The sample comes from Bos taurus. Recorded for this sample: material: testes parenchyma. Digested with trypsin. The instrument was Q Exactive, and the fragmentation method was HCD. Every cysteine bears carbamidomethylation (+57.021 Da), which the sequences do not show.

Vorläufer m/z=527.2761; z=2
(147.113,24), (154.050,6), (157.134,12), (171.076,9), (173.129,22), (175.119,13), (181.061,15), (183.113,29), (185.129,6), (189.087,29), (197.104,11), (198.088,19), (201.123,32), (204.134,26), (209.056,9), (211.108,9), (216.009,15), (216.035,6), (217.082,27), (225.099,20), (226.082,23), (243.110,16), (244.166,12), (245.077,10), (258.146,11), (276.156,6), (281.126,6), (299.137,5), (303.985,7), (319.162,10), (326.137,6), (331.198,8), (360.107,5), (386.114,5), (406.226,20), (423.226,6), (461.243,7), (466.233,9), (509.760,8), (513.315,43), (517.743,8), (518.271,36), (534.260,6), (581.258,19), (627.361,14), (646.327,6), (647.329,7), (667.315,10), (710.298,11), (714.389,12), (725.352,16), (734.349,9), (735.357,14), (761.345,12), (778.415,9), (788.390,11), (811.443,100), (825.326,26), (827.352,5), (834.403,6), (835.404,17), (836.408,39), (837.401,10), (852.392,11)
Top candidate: QNPSNPLQR - 99%
Molecular formula: C43H72N16O15 | Theoretical neutral mass: 1052.5363 Da | Error: +1.3 ppm | Intensity explained: 32% | Cleavages seen: 5 of 8 | Source protein: Protein GOLM2 (GOLM2, A2VE10) | Location: 315-323 | Protein's organism: Bos taurus | Measured neutral mass: 1052.538 Da | Order not shown by the fragments: Q1-N2, P6-Q8
Ions assigned:
(147.113,24) ?, (154.050,6) ?, (157.134,12) ?, (171.076,9) ?, (173.129,22) ?, (175.119,13) y1, (181.061,15) ?, (183.113,29) ?, (185.129,6) ?, (189.087,29) ?, (197.104,11) ?, (198.088,19) ?, (201.123,32) ?, (204.134,26) ?, (209.056,9) ?, (211.108,9) ?, (216.009,15) ?, (216.035,6) ?, (217.082,27) ?, (225.099,20) b2-H2O, (226.082,23) b2-NH3, (243.110,16) b2, (244.166,12) ?, (245.077,10) ?, (258.146,11) ?, (276.156,6) ?, (281.126,6) internal NPS-H2O, (299.137,5) internal NPS, (303.985,7) ?, (319.162,10) ?, (326.137,6) ?, (331.198,8) ?, (360.107,5) ?, (386.114,5) ?, (406.226,20) y7++, (423.226,6) ?, (461.243,7) ?, (466.233,9) ?, (509.760,8) ?, (513.315,43) y4, (517.743,8) ?, (518.271,36) parent-H2O++, (534.260,6) ?, (581.258,19) ?, (627.361,14) y5, (646.327,6) ?, (647.329,7) ?, (667.315,10) ?, (710.298,11) ?, (714.389,12) y6, (725.352,16) ?, (734.349,9) b7-NH3, (735.357,14) ?, (761.345,12) ?, (778.415,9) ?, (788.390,11) ?, (811.443,100) y7, (825.326,26) ?, (827.352,5) ?, (834.403,6) ?, (835.404,17) ?, (836.408,39) ?, (837.401,10) ?, (852.392,11) ?